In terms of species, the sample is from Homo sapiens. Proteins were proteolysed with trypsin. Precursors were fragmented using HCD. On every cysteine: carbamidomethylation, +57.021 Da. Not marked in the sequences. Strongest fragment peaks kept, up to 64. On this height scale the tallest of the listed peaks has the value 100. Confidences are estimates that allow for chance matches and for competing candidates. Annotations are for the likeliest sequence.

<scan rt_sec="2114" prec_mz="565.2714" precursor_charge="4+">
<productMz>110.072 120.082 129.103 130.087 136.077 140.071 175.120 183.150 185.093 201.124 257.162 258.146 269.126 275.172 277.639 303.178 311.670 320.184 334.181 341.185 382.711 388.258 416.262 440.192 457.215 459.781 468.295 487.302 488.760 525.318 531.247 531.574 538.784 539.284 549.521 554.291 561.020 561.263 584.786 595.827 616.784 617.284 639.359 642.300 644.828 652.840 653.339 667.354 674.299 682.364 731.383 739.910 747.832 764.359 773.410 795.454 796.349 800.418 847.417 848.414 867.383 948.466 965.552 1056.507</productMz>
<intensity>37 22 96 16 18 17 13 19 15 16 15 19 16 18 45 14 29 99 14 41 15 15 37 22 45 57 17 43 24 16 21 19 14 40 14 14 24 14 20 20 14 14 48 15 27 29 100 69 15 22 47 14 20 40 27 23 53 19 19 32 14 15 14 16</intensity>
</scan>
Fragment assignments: 110.072 imm H; 120.082 imm F; 129.103 y1-H2O; 130.087 y1-NH3; 136.077 imm Y; 257.162 y2-H2O; 258.146 y2-NH3; 269.126 b5-NH3²⁺; 275.172 y2; 277.639 b5²⁺; 334.181 b6²⁺; 382.711 b7²⁺; 388.258 y3; 440.192 b4-NH3; 457.215 b4; 525.318 y4; 531.247 y12³⁺; 561.020 precursor-NH3⁴⁺; 584.786 y9-CH4SO²⁺; 616.784 y9²⁺; 617.284 y9²⁺ 13C; 639.359 a6; 642.300 y10-CH4SO²⁺; 667.354 b6; 674.299 y10²⁺; 747.832 y11²⁺; 867.383 b14²⁺; 948.466 y7
Top candidate: GNERPIPFDHM(+15.99)MYEHLQK
Estimated probability: 85%
Competing matches: GNERPIPFDHMM(+15.99)YEHLQK (15%)
Modifications: oxidation on M11
Molecular formula: C99H148N28O29S2
Precursor mass error: +6.9 ppm
Explained intensity: 41%
Bonds covered: 10 of 17
Protein: Apoptosis-stimulating of p53 protein 1 (PPP1R13B, Q96KQ4)
Measured neutral mass: 2257.056 Da
Stretches of unproven order: G1-R4, H10-M11, M12-E14, Q17-K18